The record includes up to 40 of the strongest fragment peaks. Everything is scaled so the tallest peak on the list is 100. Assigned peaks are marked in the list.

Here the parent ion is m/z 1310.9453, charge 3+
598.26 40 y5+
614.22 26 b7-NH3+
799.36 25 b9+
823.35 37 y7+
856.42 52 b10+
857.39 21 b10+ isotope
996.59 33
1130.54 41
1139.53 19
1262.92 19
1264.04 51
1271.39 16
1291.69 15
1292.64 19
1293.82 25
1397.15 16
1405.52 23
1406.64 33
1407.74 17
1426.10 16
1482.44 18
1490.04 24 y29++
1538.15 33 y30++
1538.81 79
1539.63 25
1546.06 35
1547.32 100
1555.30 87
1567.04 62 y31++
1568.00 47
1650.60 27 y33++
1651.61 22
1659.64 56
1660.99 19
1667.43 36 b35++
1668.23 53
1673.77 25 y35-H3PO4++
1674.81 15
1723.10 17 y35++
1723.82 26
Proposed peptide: GRTGDSGPAGPPGPPGPPGPPGPPSGGYDFS(+79.97)FLPQPPQEK
Chance of being right: 30%
Lower-ranked matches: GRTGDSGPAGPPGPPGPPGPPGPPS(+79.97)GGYDFSFLPQPPQEK, 10%; GRTGDSGPAGPPGPPGPPGPPGPPSGGY(+79.97)DFSFLPQPPQEK, 5%
The peaks do not settle the modification site.

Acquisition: Species of origin: Mus musculus. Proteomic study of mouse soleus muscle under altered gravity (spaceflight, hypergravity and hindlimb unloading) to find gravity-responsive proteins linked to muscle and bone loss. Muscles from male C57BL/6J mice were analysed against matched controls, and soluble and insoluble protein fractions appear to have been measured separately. Sample details: strain: C57BL/6J; material: soleus muscle; treatment: hypergravity. Proteins were proteolysed with trypsin. Measurements were performed with LTQ Orbitrap Elite as the instrument. Fragment masses are of low resolution, good to about 0.5 m/z.